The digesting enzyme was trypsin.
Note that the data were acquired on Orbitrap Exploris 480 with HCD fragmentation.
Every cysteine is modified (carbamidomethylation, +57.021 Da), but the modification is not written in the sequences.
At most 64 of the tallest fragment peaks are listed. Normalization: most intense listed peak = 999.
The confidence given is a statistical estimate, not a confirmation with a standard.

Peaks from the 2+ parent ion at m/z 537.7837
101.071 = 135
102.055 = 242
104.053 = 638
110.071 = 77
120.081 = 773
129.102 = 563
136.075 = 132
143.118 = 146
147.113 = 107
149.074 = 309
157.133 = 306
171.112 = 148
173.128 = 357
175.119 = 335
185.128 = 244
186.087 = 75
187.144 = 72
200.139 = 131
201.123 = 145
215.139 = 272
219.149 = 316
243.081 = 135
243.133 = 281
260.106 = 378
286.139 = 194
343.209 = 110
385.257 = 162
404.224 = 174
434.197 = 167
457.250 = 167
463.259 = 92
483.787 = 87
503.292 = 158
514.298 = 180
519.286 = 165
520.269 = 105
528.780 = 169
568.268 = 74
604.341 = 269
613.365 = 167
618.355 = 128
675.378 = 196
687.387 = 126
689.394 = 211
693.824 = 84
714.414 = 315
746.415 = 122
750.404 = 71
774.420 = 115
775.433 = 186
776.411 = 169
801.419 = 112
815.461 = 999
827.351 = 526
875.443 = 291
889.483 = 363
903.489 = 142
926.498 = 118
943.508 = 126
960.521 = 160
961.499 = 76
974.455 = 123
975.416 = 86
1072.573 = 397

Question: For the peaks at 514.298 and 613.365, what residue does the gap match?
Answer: That is a gap of 99.067, so it matches valine (V) (residue mass 99.068).

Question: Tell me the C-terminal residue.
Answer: R, that is, arginine.

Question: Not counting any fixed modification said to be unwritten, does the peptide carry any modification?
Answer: The answer is no.

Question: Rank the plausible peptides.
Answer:
* MQTTVEPIR	99%

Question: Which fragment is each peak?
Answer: Imm-Q (101.071), Imm-E (102.055), Imm-M (104.053), y1 (175.119), b2-NH3 (243.081), b2 (260.106), y3 (385.257), y8-H2O++ (463.259), y4 (514.298), precursor-H2O++ (528.780), y5 (613.365), y6 (714.414), y7 (815.461), y8-NH3 (926.498)
Further peaks fit a co-eluting peptide: IEVAKPASAAATVTQR [z=3] - b2 (243.133), y3 (404.224), y4 (503.292), y5 (604.341), y6 (675.378), y7 (746.415), y11 (1072.573)